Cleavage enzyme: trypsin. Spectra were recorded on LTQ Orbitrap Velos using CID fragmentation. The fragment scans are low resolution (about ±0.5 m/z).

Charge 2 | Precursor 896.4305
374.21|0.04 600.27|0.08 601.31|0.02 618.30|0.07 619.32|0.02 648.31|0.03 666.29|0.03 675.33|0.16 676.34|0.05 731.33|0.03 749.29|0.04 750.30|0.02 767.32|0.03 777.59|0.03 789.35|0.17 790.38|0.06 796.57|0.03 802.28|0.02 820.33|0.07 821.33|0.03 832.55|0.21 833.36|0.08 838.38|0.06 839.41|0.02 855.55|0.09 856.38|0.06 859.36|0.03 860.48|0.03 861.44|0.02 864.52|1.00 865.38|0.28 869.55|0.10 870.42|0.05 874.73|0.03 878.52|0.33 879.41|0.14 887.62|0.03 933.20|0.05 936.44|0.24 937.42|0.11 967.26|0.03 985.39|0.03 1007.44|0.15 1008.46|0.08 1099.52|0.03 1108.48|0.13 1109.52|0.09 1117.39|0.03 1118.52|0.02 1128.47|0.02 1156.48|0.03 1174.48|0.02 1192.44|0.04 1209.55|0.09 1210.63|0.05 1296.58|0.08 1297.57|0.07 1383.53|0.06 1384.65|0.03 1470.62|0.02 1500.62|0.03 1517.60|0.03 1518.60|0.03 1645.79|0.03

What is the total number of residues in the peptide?
It has 17 residues.

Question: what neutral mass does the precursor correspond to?
It is 1790.846 Da, since (m/z − 1.00728) × 2 gives that value.

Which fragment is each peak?
- 374.21: y3
- 600.27: y5-H2O
- 618.30: y5
- 619.32: y5 iso1
- 666.29: b7-H2O
- 675.33: y6
- 676.34: y6 iso1
- 767.32: b8-H2O
- 789.35: y7
- 790.38: y7 iso1
- 838.38: b9-H2O
- 839.41: b9-H2O iso1
- 936.44: y8
- 937.42: y8 iso1
- 985.39: b10-H2O
- 1007.44: y9
- 1008.46: y9 iso1
- 1099.52: b11-H2O
- 1108.48: y10
- 1109.52: y10 iso1
- 1117.39: b11
- 1118.52: b11 iso1
- 1156.48: b12-H2O
- 1174.48: b12
- 1192.44: y11-NH3
- 1209.55: y11
- 1210.63: y11 iso1
- 1296.58: y12
- 1297.57: y12 iso1
- 1383.53: y13
- 1384.65: y13 iso1
- 1470.62: y14
- 1500.62: b15-NH3
- 1517.60: b15
- 1518.60: b15 iso1
- 1645.79: b16

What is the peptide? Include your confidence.
YGTSSSTTAFNGPFVQK
Certainty: 99%

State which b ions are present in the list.
b11, b12, b15 and b16.

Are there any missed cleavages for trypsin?
The peptide contains none.

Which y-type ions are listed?
y3, y5, y6, y7, y8, y9, y10, y11, y12, y13 and y14.

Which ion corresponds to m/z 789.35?
m/z 789.35 is y7: the last 7 residues (NGPFVQK), charge 1+.